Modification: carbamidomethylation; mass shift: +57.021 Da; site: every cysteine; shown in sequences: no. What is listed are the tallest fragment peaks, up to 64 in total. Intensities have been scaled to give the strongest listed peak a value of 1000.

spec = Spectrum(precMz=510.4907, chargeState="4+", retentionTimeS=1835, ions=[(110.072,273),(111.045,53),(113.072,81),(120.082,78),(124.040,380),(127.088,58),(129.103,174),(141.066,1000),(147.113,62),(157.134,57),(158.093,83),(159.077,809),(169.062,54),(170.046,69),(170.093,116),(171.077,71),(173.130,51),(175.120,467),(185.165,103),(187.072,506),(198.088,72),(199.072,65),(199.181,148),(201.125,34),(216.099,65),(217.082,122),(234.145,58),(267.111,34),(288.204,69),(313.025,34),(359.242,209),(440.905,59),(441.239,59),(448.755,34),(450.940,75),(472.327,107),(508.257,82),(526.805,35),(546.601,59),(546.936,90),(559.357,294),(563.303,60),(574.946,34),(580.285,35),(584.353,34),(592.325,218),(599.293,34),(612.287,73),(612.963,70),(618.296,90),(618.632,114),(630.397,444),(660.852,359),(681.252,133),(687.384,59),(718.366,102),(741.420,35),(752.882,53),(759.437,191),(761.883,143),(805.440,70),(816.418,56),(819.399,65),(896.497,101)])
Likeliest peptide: GEGGTDSDHMRHEASLAIR (prob. 99%)
Molecular formula: C81H131N29O31S
Bond coverage: 17 of 18
From protein: Tubby-related protein 2 (TULP2, O00295)
Residues: 244-262
Observed mass: 2037.934 Da
Order not fixed by the main ion series: G1-E2
Peak identities: 159.08 [a2]; 187.07 [b2]; 175.12 [y1]; 630.40 [y6]; 660.85 [y11++]; 559.36 [y5]; 110.07 [H immonium]; 592.33 [y10++]; 359.24 [y3]; 759.44 [y7]; 761.88 [y13++]; 217.08 [int. TD]; 618.63 [y17+++ isotope]; 472.33 [y4]; 718.37 [y12++]; 896.50 [y8]; 546.94 [y14+++ isotope]; 618.30 [y17+++]; 158.09 [y1-NH3]; 508.26 [y13+++]; 288.20 [y2]; 199.07 [int. TD-H2O]; 819.40 [y14++]; 216.10 [a3]; 546.60 [y14+++]; 441.24 [y11+++ isotope]; 440.91 [y11+++]; 169.06 [b2-H2O]; 752.88 [y13-H2O++]; 173.13 [int. SL-CO]; 526.81 [y9++]; 741.42 [y7-H2O]; 580.29 [y15+++]; 201.13 [int. SL]; 267.11 [int. HE]; 599.29 [y16+++]; 448.76 [y8++]

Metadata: The sample material stems from Homo sapiens. Proteins were subjected to digestion with trypsin. Ion dissociation was performed by HCD.